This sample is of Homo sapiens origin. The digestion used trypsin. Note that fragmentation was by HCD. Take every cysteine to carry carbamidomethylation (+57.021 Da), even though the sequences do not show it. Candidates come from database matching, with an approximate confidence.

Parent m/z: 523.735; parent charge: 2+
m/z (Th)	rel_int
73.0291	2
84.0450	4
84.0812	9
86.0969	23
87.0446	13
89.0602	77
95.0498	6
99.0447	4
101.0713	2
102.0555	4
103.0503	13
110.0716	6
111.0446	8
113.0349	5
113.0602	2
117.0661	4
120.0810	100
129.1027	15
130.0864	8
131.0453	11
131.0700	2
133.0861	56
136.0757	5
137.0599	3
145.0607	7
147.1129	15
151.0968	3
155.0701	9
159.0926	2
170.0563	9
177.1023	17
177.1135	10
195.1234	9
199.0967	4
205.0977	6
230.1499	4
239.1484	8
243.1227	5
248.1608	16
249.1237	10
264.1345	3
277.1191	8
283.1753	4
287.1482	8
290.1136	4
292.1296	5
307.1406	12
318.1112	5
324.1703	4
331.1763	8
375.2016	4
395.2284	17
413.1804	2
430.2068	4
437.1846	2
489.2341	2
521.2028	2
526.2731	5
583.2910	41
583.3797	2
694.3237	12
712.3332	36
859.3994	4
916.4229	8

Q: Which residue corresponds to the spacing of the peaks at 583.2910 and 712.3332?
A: The interval measures 129.0422 and matches glutamate (E), residue mass 129.0426.

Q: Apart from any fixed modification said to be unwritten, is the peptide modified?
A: Yes - carbamylation on the N-terminus.

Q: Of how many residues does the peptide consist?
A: It contains 9 residues.

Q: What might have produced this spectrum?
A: (carb)-SGFEGMFTK (prob. 0.99)

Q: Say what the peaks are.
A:
mz,ion
84.05,Imm-E-H2O
84.08,Imm-K-NH3
102.06,Imm-E
103.05,a1
120.08,Imm-F
129.10,y1-H2O
130.09,y1-NH3
131.05,b1
147.11,y1
170.06,b2-H2O
177.10,int. GF-CO
205.10,int. GF
230.15,y2-H2O
248.16,y2
249.12,int. FT
277.12,int. FE
307.14,a3
318.11,int. EGM
395.23,y3
430.21,y7 2+
437.18,int. GMFT
521.20,b5
526.27,y4
583.29,y5
694.32,y6-H2O
712.33,y6
859.40,y7
916.42,y8

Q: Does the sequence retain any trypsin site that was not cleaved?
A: It has none.